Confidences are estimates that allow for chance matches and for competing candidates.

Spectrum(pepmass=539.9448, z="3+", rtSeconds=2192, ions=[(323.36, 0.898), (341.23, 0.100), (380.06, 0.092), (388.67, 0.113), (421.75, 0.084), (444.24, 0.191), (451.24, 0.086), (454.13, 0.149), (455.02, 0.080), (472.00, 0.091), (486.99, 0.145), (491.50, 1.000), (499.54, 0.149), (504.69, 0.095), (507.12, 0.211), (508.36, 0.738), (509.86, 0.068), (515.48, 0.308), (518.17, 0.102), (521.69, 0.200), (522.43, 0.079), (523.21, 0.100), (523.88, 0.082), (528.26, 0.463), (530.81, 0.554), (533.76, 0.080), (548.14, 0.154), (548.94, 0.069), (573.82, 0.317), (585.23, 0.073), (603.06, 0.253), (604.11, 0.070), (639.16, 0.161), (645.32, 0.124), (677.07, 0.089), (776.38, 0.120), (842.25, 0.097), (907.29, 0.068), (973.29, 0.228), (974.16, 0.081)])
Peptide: EDQVMQQNPPK(tmtpro), probability 99%
Elemental formula: C62[13C]7H113N17[15N]2O23S; Precursor error: -1.7 ppm; Bond coverage: 6 of 10; From protein: Myosin-7 (MYH7, P12883); Location: 73-83; Taxon: Homo sapiens; Precursor neutral mass: 1616.813 Da; Order not shown by the fragments: E1-V4, Q7-N8
Annotation:
y3^2: 323.36
y6^2: 508.36
y7^2: 573.82
b5: 603.06
b8: 973.29
y5^2: 444.24
y2: 548.14
b4-H2O: 454.13
b8^2: 486.99
y3: 645.32
b4: 472.00
y1: 451.24
b8 iso1: 974.16
b5-H2O: 585.23
b5 iso1: 604.11

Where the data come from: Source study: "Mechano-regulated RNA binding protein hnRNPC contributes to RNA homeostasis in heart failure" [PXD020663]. Sample from Homo sapiens. Enzymatic digestion was performed using trypsin. Fragment spectra were generated by CID and measured on Orbitrap Fusion Lumos. Fragment tolerance: 0.5 m/z.